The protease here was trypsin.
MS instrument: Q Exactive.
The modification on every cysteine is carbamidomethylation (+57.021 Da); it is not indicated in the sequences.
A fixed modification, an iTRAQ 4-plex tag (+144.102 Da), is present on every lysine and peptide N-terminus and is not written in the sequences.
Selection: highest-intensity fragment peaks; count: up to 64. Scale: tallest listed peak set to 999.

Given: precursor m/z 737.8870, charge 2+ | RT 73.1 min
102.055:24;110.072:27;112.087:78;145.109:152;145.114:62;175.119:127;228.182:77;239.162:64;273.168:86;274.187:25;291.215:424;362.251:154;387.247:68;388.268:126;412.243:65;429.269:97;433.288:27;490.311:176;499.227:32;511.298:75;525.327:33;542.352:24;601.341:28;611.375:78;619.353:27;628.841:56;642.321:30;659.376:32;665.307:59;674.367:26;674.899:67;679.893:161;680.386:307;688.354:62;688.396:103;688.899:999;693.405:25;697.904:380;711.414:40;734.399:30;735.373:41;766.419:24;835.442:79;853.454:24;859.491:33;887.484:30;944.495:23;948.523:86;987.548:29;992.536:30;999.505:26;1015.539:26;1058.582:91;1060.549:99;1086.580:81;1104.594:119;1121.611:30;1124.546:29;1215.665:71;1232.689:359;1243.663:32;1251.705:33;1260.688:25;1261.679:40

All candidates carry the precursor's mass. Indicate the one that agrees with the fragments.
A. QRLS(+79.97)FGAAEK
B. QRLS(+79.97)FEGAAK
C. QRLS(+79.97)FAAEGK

Answer: B
The number of matched b and y ions is 6 for A, 9 for B and 6 for C.

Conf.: 99%
Assigned peaks:
p-H3PO4 2+: 688.899
y1: 291.215
y4: 490.311
y2: 362.251
tag ion: 145.109
b2: 429.269
y8-H3PO4: 948.523
b1: 273.168
b9-H3PO4: 1086.580
y7-H3PO4: 835.442
b4-H3PO4: 611.375
R-NH3 immonium: 112.087
b2-NH3: 412.243
b3-NH3: 525.327
b6-H3PO4: 887.484
y5-H2O: 601.341
y5: 619.353
y3: 433.288
b8-H3PO4: 1015.539
y1-NH3: 274.187
E immonium: 102.055
b3: 542.352
y6: 766.419